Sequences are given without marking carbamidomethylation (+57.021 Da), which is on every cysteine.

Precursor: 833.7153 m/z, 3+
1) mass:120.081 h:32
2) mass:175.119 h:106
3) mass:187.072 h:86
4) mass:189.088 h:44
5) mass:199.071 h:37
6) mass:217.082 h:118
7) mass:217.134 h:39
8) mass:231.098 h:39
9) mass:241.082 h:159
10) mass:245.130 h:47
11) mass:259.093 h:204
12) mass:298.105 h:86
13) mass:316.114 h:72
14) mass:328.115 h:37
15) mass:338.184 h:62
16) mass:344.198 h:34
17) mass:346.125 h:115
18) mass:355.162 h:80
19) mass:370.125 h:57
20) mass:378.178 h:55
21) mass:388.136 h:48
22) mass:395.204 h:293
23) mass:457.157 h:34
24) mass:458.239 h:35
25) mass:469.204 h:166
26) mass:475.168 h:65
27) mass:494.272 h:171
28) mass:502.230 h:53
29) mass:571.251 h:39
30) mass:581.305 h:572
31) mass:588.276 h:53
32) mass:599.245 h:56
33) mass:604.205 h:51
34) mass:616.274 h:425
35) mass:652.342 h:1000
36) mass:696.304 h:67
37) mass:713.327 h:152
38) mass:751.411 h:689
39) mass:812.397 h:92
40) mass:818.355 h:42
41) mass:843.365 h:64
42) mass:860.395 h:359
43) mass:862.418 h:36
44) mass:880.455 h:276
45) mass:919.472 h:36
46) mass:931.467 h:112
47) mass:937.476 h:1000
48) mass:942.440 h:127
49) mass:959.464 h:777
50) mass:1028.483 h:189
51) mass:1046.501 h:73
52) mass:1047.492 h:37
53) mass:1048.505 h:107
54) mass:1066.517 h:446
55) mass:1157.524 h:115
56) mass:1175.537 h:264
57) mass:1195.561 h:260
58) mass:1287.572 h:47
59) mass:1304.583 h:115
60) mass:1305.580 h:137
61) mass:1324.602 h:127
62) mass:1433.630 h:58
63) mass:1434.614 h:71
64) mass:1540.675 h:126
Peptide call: FPEQNPFVSEEEEGEVASVGYR
Reliability: 90%
Next best: PFEQNPFVSEEEEGEVASVGYR 5%
The peaks leave doubt about the order of one residue pair.
Modified residues: none
Theoretical neutral mass: 2498.1238 Da
Error: +0.1 ppm
Intensity explained: 96%
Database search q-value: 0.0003
Source protein: Eukaryotic translation initiation factor 3 subunit D (LOC113492047, A0A7E5VA16)
Protein's organism: Trichoplusia ni
Measured neutral mass: 2498.124 Da
Order taken from the database: F1-P2, E3-Q4
Ions assigned, taking the likeliest candidate:
y9 937.476
y6 652.342
b8 959.464
y7 751.411
y5 581.305
y10 1066.517
b5 616.274
b7 860.395
y3 395.204
y8 880.455
b10 1175.537
y11 1195.561
internal EE 259.093
b9-H2O 1028.483
y4 494.272
internal PEQN 469.204
internal EE-H2O 241.082
b6 713.327
b11 isotope 1305.580
y17++ 942.440
y12 1324.602
y14 1540.675
internal SE 217.082
b11 1304.583
b10-H2O 1157.524
internal SEE 346.125
a8 931.467
y10-H2O 1048.505
y1 175.119
internal EG 187.072
internal EEG-H2O 298.105
internal PEQ 355.162
b9 1046.501
internal EEG 316.114
b6-NH3 696.304
internal SEEE 475.168
b7-NH3 843.365
y2 338.184
b12 1433.630
internal EEE-H2O 370.125
b5-NH3 599.245
y3-NH3 378.178
a5 588.276
b4 502.230
internal EEE 388.136
b2 245.130
internal SE-CO 189.088
a2 217.134
internal EE-CO 231.098
internal SEE-H2O 328.115
internal SE-H2O 199.071
y9-H2O 919.472
internal NPFV 458.239
internal PFV 344.198
imm. F 120.081

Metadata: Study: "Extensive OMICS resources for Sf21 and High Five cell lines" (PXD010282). Species listed for the study: Spodoptera frugiperda and Trichoplusia ni. The sample: strain: High Five; material: cells; extract: tryptic peptides, high pH reversed-phase prefractionated; method: MaxQuant Andromeda peak list, HCD FTMS. The digestion used trypsin. Fragment m/z values are singly charged equivalents where a charge could be assigned, and as recorded otherwise.